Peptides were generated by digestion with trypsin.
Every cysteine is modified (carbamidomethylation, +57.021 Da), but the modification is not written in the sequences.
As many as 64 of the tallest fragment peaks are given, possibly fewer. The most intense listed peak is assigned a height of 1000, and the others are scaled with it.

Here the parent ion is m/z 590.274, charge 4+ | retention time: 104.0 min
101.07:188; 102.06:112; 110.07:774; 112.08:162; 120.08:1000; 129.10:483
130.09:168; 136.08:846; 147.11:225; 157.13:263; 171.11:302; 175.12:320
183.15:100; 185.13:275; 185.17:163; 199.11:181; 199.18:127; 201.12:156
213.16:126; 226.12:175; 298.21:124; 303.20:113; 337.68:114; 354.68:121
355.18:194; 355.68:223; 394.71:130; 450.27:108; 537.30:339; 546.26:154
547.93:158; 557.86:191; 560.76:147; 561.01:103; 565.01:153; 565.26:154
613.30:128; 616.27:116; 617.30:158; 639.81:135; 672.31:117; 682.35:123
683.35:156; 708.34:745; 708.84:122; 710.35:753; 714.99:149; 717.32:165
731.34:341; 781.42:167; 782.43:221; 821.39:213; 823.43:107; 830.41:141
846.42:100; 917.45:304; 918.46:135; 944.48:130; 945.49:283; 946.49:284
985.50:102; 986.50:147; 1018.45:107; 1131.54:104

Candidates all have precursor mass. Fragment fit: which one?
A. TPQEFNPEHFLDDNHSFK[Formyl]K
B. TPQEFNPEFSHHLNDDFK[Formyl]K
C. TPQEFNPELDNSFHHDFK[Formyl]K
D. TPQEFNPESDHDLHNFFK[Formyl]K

Pick A, TPQEFNPEHFLDDNHSFK[Formyl]K. The number of matched b and y ions is 14 for A, 8 for B, 9 for C and 8 for D.

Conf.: fairly high, 90%
Annotated peaks: 101.07 Imm-Q; 102.06 Imm-E; 110.07 Imm-H; 120.08 Imm-F; 129.10 y1-H2O; 130.09 y1-NH3; 147.11 y1; 171.11 a2; 199.11 b2; 303.20 y2; 337.68 y5 2+; 394.71 y6 2+; 450.27 y3; 537.30 y4; 547.93 y13 3+; 565.01 y18 4+; 565.26 y18 4+ M+1; 616.27 int PQEFN; 639.81 y10 2+; 708.34 y11 2+; 717.32 b6; 821.39 y13 2+; 1018.45 y8; 1131.54 y9